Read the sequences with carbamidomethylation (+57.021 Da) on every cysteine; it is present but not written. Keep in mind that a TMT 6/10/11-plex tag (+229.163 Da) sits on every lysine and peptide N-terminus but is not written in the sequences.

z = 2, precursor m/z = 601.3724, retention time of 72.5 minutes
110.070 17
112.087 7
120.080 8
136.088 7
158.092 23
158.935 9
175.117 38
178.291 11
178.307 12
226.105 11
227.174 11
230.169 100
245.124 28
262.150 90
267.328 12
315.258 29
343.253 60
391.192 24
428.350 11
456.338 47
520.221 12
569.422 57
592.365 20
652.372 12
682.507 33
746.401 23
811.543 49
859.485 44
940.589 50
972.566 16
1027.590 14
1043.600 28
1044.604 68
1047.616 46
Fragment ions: 112.087 imm. R-NH3; 158.092 y1-NH3; 175.117 y1; 227.174 internal LL; 230.169 tag ion; 245.124 y2-NH3; 262.150 y2; 315.258 a1; 343.253 b1; 391.192 y3; 456.338 b2; 569.422 b3; 592.365 p-H2O++; 682.507 b4; 746.401 y6; 811.543 b5; 859.485 y7; 940.589 b6
Leading candidate: LLLLEESR (confident, 99%)
Modifications: only the fixed ones
Matched intensity: 72%
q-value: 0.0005
Precursor neutral mass: 1200.730 Da
Order not shown by the fragments: none

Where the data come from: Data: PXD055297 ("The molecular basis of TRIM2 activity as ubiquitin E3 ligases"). Organisms in this study: Homo sapiens and Mus musculus. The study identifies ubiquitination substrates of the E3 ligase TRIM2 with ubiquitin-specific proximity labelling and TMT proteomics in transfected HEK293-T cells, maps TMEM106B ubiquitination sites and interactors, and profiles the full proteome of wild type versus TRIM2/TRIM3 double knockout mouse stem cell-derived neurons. The sample: method: TMT isobaric labelling, high pH reversed-phase fractionation, nanoLC-MS/MS DDA; fraction: fraction 3. Peptides were produced with trypsin as the protease. Fragmentation was carried out by HCD.